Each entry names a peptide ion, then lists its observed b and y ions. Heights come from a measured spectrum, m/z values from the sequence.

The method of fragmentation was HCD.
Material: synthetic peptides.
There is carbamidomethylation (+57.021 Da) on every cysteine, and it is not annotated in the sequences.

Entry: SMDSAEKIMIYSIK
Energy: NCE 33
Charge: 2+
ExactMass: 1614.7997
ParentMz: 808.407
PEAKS
147.113;100 [y1+]
219.080;55 [b2+]
260.197;41 [y2+]
334.107;55 [b3+]
347.229;68 [y3+]
421.139;18 [b4+]
492.176;18 [b5+]
510.292;91 [y4+]
598.341;23 [y10++]
621.218;27 [b6+]
623.376;32 [y5+]
641.857;41 [y11++]
699.371;45 [y12++]
749.313;9 [b7+]
754.417;64 [y6+]
764.891;9 [y13++]
862.398;55 [b8+]
867.501;64 [y7+]
993.438;50 [b9+]
995.596;55 [y8+]
1106.522;50 [b10+]
1124.638;41 [y9+]
1195.676;27 [y10+]
1269.585;14 [b11+]
1282.708;23 [y11+]
1356.617;14 [b12+]
1397.734;27 [y12+]
1469.701;9 [b13+]
END

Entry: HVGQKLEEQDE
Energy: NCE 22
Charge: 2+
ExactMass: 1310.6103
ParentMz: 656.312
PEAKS
148.060;2 [y1+]
237.135;92 [b2+]
263.087;10 [y2+]
294.156;3 [b3+]
391.146;13 [y3+]
422.215;6 [b4+]
461.243;3 [b8++]
520.189;7 [y4+]
525.272;35 [b9++]
550.310;5 [b5+]
582.786;100 [b10++]
587.783;5 [y10++]
649.231;3 [y5+]
663.394;5 [b6+]
762.315;2 [y6+]
792.436;7 [b7+]
890.410;2 [y7+]
921.479;7 [b8+]
1049.537;2 [b9+]
1075.490;36 [y9+]
1174.559;7 [y10+]
END

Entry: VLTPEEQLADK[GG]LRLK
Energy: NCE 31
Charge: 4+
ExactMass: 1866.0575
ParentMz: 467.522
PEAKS
147.113;8 [y1+]
213.160;35 [b2+]
260.197;6 [y2+]
314.207;19 [b3+]
357.561;3 [y8+++]
386.264;21 [y5++]
411.260;3 [b4+]
416.298;12 [y3+]
443.777;30 [y6++]
479.296;100 [y7++]
518.626;77 [y12+++]
529.382;17 [y4+]
535.838;80 [y8++]
540.303;11 [b5+]
552.309;19 [y13+++]
599.867;18 [y9++]
664.388;18 [y10++]
669.345;5 [b6+]
728.910;21 [y11++]
771.520;10 [y5+]
777.436;27 [y12++]
797.404;5 [b7+]
886.547;15 [y6+]
957.584;14 [y7+]
1070.668;3 [y8+]
END

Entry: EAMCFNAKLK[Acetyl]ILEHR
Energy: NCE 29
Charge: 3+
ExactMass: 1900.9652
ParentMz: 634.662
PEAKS
175.119;8 [y1+]
201.087;20 [b2+]
312.178;19 [y2+]
419.251;4 [y6++]
441.220;13 [y3+]
539.840;10 [y8++]
554.305;21 [y4+]
575.359;16 [y9++]
632.380;44 [y10++]
667.389;24 [y5+]
705.914;86 [y11++]
785.930;100 [y12++]
837.494;13 [y6+]
851.450;44 [y13++]
886.969;4 [y14++]
950.578;13 [y7+]
1065.486;3 [b9+]
1078.673;4 [y8+]
END

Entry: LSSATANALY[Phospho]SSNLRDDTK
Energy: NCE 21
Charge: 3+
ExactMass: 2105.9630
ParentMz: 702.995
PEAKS
147.113;2 [y1+]
201.123;26 [b2+]
248.160;13 [y2+]
359.193;2 [b4+]
460.240;3 [b5+]
531.277;3 [b6+]
639.772;16 [y10++]
696.314;31 [y11++]
731.832;11 [y12++]
788.854;33 [y13++]
824.372;39 [y14++]
874.896;58 [y15++]
910.415;22 [y16++]
930.412;12 [b17++]
953.931;100 [y17++]
980.936;3 [b18++]
997.447;45 [y18++]
1072.471;2 [b10+]
1278.536;3 [y10+]
END

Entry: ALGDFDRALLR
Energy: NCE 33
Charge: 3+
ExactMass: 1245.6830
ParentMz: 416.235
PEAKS
175.119;19 [y1+]
185.128;7 [b2+]
288.203;4 [y2+]
314.716;20 [y5++]
372.230;1 [y6++]
401.287;4 [y3+]
445.764;43 [y7++]
472.324;9 [y4+]
503.277;6 [y8++]
531.788;100 [y9++]
588.330;18 [y10++]
775.373;7 [b7+]
END

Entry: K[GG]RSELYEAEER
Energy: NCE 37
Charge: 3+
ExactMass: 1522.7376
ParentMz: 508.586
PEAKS
175.119;34 [y1+]
304.162;29 [y2+]
308.164;4 [b4++]
364.706;3 [b5++]
399.246;3 [b2+]
433.204;25 [y3+]
486.278;1 [b3+]
504.241;100 [y4+]
615.321;65 [b4+]
633.284;87 [y5+]
728.405;49 [b5+]
796.347;37 [y6+]
891.468;13 [b6+]
909.431;3 [y7+]
1020.511;3 [b7+]
1125.506;1 [y9+]
END

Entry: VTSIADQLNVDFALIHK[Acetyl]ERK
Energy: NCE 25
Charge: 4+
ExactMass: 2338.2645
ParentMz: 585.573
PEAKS
201.123;19 [b2+]
395.236;1 [y9+++]
401.239;4 [b4+]
466.602;1 [y11+++]
472.277;5 [b5+]
483.298;2 [y7++]
504.616;3 [y12+++]
518.817;6 [y8++]
542.310;4 [y13+++]
584.997;7 [y14+++]
587.304;6 [b6+]
592.351;21 [y9++]
647.018;4 [y16+++]
649.864;78 [y10++]
684.713;2 [y17+++]
699.399;47 [y11++]
713.723;5 [y18+++]
715.362;19 [b7+]
739.421;7 [y5+]
747.406;4 [y19+++]
756.420;100 [y12++]
812.962;27 [y13++]
828.446;2 [b8+]
852.505;1 [y6+]
876.991;5 [y14++]
934.505;11 [y15++]
942.489;5 [b9+]
970.023;23 [y16++]
END

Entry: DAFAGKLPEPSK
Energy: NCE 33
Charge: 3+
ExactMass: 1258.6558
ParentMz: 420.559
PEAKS
147.113;19 [y1+]
166.102;1 [y3++]
187.071;26 [b2+]
234.145;17 [y2+]
279.150;8 [y5++]
331.198;100 [y3+]
334.140;7 [b3+]
399.740;3 [y7++]
405.177;3 [b4+]
428.250;9 [y8++]
460.240;5 [y4+]
463.769;22 [y9++]
537.303;8 [y10++]
557.293;68 [y5+]
670.377;27 [y6+]
703.377;2 [b7+]
798.472;3 [y7+]
855.493;12 [y8+]
926.531;4 [y9+]
END

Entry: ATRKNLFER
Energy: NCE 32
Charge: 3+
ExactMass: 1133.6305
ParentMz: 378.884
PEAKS
165.100;3 [b3++]
173.092;3 [b2+]
175.119;57 [y1+]
226.119;6 [y3++]
286.169;10 [b5++]
304.162;45 [y2+]
342.711;2 [b6++]
403.730;2 [y6++]
451.230;100 [y3+]
457.288;18 [b4+]
481.780;13 [y7++]
532.304;48 [y8++]
564.314;45 [y4+]
571.331;22 [b5+]
678.357;11 [y5+]
806.452;7 [y6+]
END

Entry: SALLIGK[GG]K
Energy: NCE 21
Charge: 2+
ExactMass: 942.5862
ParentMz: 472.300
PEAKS
147.113;6 [y1+]
159.076;20 [b2+]
272.160;64 [b3+]
336.724;2 [y5++]
385.245;48 [b4+]
389.251;5 [y2+]
393.266;37 [y6++]
428.784;5 [y7++]
446.272;77 [y3+]
498.329;17 [b5+]
559.356;100 [y4+]
672.440;70 [y5+]
785.524;27 [y6+]
797.488;4 [b7+]
END

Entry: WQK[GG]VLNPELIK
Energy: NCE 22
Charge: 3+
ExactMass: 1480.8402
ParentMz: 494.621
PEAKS
147.113;5 [y1+]
260.197;2 [y2+]
279.145;1 [b3++]
300.192;32 [y5++]
315.145;9 [b2+]
328.679;6 [b4++]
357.213;8 [y6++]
373.281;3 [y3+]
385.221;14 [b5++]
413.755;4 [y7++]
442.243;17 [b6++]
502.324;3 [y4+]
555.291;1 [b8++]
557.283;4 [b3+]
584.358;16 [y9++]
599.376;100 [y5+]
611.833;2 [b9++]
648.388;5 [y10++]
656.351;16 [b4+]
668.375;2 [b10++]
713.419;42 [y6+]
769.436;11 [b5+]
826.503;16 [y7+]
883.478;8 [b6+]
925.572;2 [y8+]
END